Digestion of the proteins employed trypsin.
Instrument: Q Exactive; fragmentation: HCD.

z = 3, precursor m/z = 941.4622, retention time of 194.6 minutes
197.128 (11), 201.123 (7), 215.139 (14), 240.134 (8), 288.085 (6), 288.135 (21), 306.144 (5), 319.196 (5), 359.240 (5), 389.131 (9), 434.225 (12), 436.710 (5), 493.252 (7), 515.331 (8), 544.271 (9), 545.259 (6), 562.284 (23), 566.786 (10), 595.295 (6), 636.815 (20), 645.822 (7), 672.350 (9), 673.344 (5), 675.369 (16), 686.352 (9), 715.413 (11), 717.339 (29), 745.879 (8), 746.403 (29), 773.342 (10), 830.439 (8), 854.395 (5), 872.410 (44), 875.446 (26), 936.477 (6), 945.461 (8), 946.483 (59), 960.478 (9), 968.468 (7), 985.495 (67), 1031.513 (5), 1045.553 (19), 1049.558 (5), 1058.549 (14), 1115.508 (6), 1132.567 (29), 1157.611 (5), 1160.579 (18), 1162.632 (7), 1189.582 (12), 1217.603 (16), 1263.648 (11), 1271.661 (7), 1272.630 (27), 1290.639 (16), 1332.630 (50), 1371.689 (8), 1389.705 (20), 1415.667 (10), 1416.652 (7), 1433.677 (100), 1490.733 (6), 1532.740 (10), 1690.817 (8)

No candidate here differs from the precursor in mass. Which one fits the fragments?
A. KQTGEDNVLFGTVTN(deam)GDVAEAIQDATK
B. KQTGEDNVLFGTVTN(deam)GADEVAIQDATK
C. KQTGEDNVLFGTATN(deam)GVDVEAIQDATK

A, namely KQTGEDNVLFGTVTN(deam)GDVAEAIQDATK.

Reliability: 0.99
Explained peaks: 319.20 is y3+, 434.23 is y4+, 562.28 is y5+, 675.37 is y6+, 746.40 is y7+, 875.45 is y8+, 946.48 is y9+, 1045.55 is y10+, 1160.58 is y11+, 1217.60 is y12+, 1332.63 is y13+, 1433.68 is y14+, 717.34 is y14++, 1532.74 is y15+, 1690.82 is y17+, 544.27 is b5+, 773.34 is b7+, 872.41 is b8+, 436.71 is b8++, 985.50 is b9+, 493.25 is b9++, 1132.57 is b10+, 566.79 is b10++, 1189.58 is b11+, 595.30 is b11++, 1290.64 is b12+, 645.82 is b12++, 1389.71 is b13+, 745.88 is b14++, 545.26 is y5-NH3+, 1415.67 is y14-H2O+, 1416.65 is y14-NH3+, 240.13 is b2-NH3+, 854.40 is b8-H2O+, 968.47 is b9-NH3+, 1272.63 is b12-H2O+, 636.82 is b12-H2O++, 1371.69 is b13-H2O+, 686.35 is b13-H2O++, 201.12 is TV internal, 288.09 is N(deam)GD internal, 288.14 is FGT-H2O internal, 306.14 is FGT internal, 389.13 is TN(deam)GD internal